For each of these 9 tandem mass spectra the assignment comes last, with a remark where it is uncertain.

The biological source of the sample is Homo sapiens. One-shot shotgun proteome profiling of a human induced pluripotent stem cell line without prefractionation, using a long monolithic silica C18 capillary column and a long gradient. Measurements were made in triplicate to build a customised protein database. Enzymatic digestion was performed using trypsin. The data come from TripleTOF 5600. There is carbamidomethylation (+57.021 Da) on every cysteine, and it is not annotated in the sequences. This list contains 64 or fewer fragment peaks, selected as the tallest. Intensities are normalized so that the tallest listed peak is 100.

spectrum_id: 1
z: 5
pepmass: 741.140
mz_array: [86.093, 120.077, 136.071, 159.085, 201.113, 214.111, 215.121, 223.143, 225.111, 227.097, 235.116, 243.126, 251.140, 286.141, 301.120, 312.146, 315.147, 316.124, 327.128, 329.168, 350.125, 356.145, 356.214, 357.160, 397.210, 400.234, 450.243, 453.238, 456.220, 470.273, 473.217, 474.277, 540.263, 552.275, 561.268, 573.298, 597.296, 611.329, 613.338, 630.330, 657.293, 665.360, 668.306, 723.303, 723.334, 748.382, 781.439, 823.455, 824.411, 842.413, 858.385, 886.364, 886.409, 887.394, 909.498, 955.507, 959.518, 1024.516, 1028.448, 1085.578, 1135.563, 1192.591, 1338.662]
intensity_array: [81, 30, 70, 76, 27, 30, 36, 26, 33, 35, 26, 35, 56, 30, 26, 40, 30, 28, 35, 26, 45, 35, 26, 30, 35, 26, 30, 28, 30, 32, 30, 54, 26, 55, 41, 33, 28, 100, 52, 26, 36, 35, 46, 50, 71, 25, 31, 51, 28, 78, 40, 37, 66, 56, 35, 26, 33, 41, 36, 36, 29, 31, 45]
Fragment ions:
ion	m/z
immonium L/I	86.093
y3	474.277
y4	611.329
b6	723.334
y6	781.439
b7	886.409
y7	909.498
y8	1024.516
y9-17	1135.563
y11	1338.662
Shortlist:
* LHLDEDYPCSLVGNWNTWYGEQDQAVHLWR | 60%
* another sequence or form | 40%

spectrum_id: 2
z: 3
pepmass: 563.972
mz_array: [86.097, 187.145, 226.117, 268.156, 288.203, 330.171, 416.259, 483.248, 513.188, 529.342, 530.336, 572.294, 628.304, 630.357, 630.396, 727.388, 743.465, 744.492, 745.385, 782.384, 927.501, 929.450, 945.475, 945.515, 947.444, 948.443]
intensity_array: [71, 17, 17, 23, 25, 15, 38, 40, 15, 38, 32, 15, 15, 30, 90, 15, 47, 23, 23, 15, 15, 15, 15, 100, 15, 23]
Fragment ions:
ion	m/z
immonium L/I	86.097
y2	288.203
y3	416.259
b5-18	483.248
y4	529.342
y5	630.396
y6	743.465
b7	745.385
b9	947.444
Shortlist:
* ATLSQMLSDLTLQLR | 90%
Molecular formula: C72H128N20O24S
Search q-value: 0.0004

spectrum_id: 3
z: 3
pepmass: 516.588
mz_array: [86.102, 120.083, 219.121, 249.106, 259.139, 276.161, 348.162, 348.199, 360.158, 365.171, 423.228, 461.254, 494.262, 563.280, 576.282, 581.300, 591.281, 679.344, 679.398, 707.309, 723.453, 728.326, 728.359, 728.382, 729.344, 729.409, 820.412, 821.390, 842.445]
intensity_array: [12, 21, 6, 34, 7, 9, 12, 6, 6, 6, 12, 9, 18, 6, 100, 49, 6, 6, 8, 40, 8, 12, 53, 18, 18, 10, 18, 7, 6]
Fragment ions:
ion	m/z
immonium F	120.083
y2	276.161
b3	348.162
y3	423.228
b4	461.254
y4	494.262
b10^2	563.280
b5	576.282
y5	581.300
b6	707.309
y6	728.359
b7	820.412
Shortlist:
* [Gln->pyro-Glu]-QHVLDMLFSAFEK | 99%
Molecular formula: C72H106N16O20S
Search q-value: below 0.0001

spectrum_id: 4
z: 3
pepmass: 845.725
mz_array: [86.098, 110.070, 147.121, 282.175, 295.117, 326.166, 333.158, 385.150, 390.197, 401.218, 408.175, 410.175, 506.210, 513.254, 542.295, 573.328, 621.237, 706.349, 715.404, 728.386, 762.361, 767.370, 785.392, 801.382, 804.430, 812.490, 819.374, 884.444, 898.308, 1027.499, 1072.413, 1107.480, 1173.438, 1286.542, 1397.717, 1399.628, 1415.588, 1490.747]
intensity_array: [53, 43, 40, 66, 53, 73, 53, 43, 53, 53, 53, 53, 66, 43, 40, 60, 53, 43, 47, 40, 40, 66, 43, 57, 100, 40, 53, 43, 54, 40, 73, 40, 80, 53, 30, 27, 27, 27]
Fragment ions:
ion	m/z
immonium L/I	86.098
internal FGQ	333.158
b3	410.175
y4	506.210
y5	621.237
b7	804.430
y9	1072.413
y11	1286.542
y12	1399.628
Shortlist:
* M[Oxidation]YVPALIFGQLLTSSNYDDDEK | 90%
Molecular formula: C113H171N25O39S
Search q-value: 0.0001

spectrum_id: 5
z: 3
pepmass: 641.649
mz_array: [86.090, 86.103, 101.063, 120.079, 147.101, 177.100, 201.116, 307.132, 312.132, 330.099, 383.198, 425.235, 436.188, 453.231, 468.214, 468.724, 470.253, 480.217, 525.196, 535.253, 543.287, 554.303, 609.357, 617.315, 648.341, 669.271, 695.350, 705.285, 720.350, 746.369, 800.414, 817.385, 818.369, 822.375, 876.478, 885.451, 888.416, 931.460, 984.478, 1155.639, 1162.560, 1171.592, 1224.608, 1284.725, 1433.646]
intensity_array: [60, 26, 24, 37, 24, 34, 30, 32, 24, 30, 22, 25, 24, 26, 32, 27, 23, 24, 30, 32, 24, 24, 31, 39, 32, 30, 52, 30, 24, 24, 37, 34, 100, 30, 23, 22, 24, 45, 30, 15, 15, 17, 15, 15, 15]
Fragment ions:
ion	m/z
immonium F	120.079
b4-18	425.235
y3	436.188
y7^2	453.231
y4	535.253
y5	648.341
b7	800.414
y7-17	888.416
Shortlist:
* ILESIEDFAQELVECK | 90%
Molecular formula: C84H135N19O30S
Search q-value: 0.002

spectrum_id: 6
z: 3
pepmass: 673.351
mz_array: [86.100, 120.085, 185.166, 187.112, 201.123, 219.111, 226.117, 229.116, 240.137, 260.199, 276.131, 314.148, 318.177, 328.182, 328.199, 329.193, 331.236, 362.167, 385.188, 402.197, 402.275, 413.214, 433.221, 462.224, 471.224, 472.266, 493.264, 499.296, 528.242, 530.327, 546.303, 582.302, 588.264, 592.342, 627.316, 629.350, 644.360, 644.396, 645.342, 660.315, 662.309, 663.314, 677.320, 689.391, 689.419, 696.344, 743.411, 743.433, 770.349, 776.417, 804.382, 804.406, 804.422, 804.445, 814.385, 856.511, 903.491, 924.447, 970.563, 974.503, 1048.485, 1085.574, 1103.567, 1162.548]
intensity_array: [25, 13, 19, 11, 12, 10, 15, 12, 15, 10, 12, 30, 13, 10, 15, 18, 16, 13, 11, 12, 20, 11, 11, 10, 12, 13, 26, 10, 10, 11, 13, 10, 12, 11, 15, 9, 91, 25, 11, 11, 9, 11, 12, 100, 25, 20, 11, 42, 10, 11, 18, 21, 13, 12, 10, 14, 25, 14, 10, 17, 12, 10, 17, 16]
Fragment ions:
ion	m/z
b3-18	240.137
y2	260.199
y3	331.236
y4	402.275
internal VNQA	413.214
b5	462.224
y5	530.327
b7-18	588.264
y6	644.360
b8	677.320
y7	743.433
y8	856.511
y9	970.563
b11	1048.485
b12	1162.548
Shortlist:
* GTVGFSGAELENLVNQAALK | 90%
Molecular formula: C88H144N24O30
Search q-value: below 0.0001

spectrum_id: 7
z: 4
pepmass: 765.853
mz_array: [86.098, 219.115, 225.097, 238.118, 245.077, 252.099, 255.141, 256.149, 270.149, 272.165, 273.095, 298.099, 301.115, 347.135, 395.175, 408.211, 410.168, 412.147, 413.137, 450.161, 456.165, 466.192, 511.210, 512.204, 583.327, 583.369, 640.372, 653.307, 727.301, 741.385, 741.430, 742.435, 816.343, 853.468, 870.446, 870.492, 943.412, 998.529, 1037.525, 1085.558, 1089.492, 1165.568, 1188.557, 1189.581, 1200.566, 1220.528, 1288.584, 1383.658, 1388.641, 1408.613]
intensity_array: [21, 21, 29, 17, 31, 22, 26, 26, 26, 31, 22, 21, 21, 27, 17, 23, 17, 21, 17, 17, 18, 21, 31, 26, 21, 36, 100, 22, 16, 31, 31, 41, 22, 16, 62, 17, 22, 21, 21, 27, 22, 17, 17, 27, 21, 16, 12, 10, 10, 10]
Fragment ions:
ion	m/z
immonium L/I	86.098
b2	245.077
internal DAN	301.115
b4-18	412.147
b5-18	511.210
b5-17	512.204
y6	640.372
y7	741.430
y9	998.529
y10	1085.558
Shortlist:
* EDANVFASAM[Oxidation]M[Oxidation]HALEVLNSQETGPTLPR | 60%
* another sequence or form | 40%

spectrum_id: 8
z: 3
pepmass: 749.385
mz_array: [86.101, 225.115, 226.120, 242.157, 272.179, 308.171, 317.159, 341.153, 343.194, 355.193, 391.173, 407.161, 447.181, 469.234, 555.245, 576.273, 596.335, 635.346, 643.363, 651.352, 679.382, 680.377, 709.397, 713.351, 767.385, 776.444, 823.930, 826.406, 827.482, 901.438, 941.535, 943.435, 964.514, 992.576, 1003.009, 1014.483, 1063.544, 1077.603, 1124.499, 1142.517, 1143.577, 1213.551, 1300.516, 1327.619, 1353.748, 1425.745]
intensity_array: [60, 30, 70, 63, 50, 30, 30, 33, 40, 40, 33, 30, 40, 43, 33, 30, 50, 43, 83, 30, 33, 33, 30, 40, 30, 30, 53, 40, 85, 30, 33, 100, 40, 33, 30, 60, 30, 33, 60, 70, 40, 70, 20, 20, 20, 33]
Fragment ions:
ion	m/z
b6	596.335
y5	713.351
y7	943.435
y18^2	1003.009
y8	1014.483
y9	1142.517
y10	1213.551
y12	1425.745
Shortlist:
* LQPGSLPQVLAQATEMLYMR | 90%
Molecular formula: C99H164N26O29S2
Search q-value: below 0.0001

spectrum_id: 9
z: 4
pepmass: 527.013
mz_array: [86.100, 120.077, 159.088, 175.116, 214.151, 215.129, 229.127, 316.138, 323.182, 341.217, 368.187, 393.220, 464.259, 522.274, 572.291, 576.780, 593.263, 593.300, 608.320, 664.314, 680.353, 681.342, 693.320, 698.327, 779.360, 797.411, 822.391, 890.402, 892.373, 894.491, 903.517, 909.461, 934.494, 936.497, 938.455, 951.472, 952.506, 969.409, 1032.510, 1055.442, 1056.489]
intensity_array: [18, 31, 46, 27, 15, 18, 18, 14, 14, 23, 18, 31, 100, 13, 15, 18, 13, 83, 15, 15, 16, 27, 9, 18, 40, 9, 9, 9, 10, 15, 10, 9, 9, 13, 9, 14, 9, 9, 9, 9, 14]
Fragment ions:
ion	m/z
immonium F	120.077
immonium W	159.088
y1	175.116
a2	214.151
y2-17	229.127
b3	341.217
y3	393.220
y4	464.259
y5	593.300
b6-18	680.353
b6-17	681.342
y7-18	890.402
b8	894.491
b9-17	934.494
Shortlist:
* QIVWNGPVGVFEWEAFAR | 90%
Molecular formula: C101H141N25O25
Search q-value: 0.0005